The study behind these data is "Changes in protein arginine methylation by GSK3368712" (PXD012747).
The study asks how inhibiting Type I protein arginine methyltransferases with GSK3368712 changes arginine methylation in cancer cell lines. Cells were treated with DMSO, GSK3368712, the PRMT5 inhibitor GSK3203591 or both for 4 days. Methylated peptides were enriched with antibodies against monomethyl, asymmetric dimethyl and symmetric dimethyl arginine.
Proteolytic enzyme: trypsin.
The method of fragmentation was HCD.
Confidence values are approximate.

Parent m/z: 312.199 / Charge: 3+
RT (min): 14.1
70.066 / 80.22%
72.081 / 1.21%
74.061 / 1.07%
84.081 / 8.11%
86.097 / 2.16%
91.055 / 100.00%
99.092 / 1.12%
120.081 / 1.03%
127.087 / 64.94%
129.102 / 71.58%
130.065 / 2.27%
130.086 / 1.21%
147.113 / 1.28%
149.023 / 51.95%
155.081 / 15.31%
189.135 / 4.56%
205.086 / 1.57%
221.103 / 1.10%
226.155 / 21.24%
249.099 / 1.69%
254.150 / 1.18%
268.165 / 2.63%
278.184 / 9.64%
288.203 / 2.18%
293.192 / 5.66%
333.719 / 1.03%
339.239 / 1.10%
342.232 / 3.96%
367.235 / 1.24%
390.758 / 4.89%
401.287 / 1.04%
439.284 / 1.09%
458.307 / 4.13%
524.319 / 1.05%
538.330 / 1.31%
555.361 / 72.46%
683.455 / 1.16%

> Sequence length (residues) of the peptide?
Number of residues: 9.

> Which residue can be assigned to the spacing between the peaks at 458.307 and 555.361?
Peak-to-peak difference 97.054; matches proline (P), residue mass 97.053.

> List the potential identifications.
{"GPPKPGLVR[Methyl]": "almost certain"}

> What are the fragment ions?
70.066 -> immonium P, 72.081 -> immonium V, 84.081 -> immonium K-NH3, 86.097 -> immonium L/I, 127.087 -> a2, 155.081 -> b2, 189.135 -> y1, 226.155 -> internal PK, 268.165 -> internal PGL, 278.184 -> y5^2+, 288.203 -> y2, 293.192 -> y8^3+, 333.719 -> y6-NH3^2+, 342.232 -> y6^2+, 367.235 -> internal PGLV, 390.758 -> y7^2+, 401.287 -> y3, 439.284 -> y8^2+, 458.307 -> y4, 538.330 -> y5-NH3, 555.361 -> y5, 683.455 -> y6